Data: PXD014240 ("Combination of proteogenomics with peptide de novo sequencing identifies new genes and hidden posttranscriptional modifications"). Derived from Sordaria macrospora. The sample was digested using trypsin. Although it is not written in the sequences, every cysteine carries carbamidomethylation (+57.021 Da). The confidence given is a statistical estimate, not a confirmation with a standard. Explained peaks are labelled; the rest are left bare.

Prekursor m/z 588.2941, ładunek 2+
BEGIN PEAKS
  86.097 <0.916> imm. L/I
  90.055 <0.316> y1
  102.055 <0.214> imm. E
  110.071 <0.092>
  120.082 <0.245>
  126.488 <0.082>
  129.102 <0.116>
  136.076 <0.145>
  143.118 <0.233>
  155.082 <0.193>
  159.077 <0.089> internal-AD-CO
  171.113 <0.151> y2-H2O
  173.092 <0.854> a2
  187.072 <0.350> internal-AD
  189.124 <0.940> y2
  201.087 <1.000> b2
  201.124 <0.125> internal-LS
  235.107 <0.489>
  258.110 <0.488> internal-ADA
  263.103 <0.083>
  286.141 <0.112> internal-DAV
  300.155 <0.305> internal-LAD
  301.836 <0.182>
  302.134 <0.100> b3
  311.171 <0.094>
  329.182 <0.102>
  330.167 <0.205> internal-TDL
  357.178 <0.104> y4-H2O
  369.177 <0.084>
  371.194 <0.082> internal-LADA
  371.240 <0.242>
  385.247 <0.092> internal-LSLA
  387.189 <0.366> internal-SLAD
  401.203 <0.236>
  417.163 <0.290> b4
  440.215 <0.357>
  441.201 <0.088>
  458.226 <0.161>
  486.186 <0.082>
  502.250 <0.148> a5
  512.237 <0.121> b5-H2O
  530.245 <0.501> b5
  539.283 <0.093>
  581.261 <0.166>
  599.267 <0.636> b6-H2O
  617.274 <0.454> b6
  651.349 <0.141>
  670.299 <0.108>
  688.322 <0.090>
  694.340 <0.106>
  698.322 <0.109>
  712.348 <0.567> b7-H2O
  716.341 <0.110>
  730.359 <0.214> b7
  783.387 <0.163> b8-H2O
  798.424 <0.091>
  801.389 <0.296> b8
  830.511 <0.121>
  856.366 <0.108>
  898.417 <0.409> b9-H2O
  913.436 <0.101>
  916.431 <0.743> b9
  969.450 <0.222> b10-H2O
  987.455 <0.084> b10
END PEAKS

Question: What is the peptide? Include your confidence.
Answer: AETDLSLADAVA
Est. probability: 99%